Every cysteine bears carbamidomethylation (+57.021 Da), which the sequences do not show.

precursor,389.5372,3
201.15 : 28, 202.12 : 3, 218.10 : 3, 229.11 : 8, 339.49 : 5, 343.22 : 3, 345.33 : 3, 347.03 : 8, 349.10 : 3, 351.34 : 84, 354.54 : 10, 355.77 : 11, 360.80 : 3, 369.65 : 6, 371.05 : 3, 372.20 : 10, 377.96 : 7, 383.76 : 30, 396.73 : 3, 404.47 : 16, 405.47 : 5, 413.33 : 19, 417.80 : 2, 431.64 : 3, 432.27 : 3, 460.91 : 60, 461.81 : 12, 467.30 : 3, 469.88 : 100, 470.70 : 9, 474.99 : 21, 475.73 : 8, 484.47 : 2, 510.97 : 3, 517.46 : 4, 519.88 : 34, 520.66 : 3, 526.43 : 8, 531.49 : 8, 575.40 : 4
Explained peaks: no assignments
Best match: no reliable match

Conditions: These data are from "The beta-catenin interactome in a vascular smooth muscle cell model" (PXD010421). Taxon: Rattus norvegicus. Proteolysis: trypsin. Fragmentation was carried out by CID, with LTQ Orbitrap Elite as the instrument. Fragments were measured at unit resolution, so match them within 0.5 m/z.